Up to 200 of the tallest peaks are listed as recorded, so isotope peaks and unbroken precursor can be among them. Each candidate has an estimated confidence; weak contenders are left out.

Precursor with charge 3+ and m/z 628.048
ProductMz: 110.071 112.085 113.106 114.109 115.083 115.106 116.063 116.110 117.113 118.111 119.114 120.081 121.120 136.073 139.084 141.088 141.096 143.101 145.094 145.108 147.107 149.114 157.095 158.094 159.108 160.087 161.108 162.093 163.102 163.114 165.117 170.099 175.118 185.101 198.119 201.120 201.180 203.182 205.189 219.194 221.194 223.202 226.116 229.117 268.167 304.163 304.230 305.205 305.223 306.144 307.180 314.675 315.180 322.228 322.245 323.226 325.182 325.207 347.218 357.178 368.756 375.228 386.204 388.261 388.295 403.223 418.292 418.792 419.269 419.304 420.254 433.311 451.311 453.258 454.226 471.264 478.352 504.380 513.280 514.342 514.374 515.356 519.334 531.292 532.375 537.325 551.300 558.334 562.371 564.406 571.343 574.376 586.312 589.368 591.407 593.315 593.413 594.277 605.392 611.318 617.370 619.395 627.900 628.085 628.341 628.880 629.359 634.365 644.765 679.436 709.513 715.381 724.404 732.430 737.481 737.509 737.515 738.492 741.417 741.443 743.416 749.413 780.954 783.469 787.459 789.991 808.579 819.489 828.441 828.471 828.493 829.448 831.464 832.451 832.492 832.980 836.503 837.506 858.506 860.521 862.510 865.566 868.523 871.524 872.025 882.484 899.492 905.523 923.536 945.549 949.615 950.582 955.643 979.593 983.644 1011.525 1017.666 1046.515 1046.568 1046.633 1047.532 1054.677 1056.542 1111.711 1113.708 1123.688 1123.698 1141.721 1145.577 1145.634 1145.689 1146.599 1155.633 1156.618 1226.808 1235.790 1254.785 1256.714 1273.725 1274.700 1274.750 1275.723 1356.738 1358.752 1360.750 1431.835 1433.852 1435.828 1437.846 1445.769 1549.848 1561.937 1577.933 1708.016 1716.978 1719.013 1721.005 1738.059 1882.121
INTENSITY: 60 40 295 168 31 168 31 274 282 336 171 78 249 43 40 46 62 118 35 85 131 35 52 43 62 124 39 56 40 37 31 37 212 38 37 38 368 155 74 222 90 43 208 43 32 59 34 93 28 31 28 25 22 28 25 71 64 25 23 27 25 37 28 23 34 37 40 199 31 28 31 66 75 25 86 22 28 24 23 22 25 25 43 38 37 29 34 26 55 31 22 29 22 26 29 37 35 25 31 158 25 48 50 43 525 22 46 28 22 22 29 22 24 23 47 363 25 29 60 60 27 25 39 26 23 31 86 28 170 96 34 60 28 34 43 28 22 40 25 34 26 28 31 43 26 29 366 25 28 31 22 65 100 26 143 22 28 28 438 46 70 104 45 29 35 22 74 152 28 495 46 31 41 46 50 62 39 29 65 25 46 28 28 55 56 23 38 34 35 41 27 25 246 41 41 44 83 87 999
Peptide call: (+304.21)-K(+304.21)VFASLPQVER (99%)
Modified residues: an iTRAQ 8-plex tag on the N-terminus and an iTRAQ 8-plex tag on K1 | Share of listed intensity explained: 47% | Cleavages seen: 10 of 10 | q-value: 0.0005 | Observed mass: 1881.122 Da
Explained peaks:
- 112.09: immonium R-NH3
- 113.11: tag reporter
- 114.11: tag reporter
- 115.11: tag reporter
- 116.11: tag reporter
- 117.11: tag reporter
- 118.11: tag reporter
- 119.11: tag reporter
- 121.12: tag reporter
- 158.09: y1-NH3
- 175.12: y1
- 304.16: y2
- 306.14: int. FAS
- 314.68: y5++
- 325.18: int. PQV
- 386.20: y3-NH3
- 403.22: y3
- 418.79: b2++
- 454.23: int. PQVE
- 513.28: y4-H2O
- 519.33: b4-NH3++
- 531.29: y4
- 611.32: y5-NH3
- 619.40: b6-NH3++
- 709.51: a1
- 724.40: y6-NH3
- 737.51: b1
- 741.42: y6
- 789.99: b9++
- 808.58: a2
- 828.47: y7
- 899.49: y8
- 955.64: a3
- 983.64: b3
- 1046.57: y9
- 1054.68: b4
- 1123.70: b5-H2O
- 1141.72: b5
- 1145.63: y10
- 1226.81: a6
- 1254.79: b6
- 1561.94: b9-NH3
- 1708.02: b10
- 1882.12: precursor

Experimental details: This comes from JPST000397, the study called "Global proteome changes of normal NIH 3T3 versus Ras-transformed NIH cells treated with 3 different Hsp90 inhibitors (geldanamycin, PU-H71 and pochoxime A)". The sample was obtained from Mus musculus. The sample: material: cultured fibroblast cells; time: 24 h treatment; medium: DMEM with 10% fetal bovine serum; mixed in run: normal NIH-3T3 and Ras-transformed NIH-3T3 cells treated with vehicle (DMSO), geldanamycin, PU-H71 or pochoxime A. Enzyme: trypsin. Mass spectrometer used: TripleTOF 5600.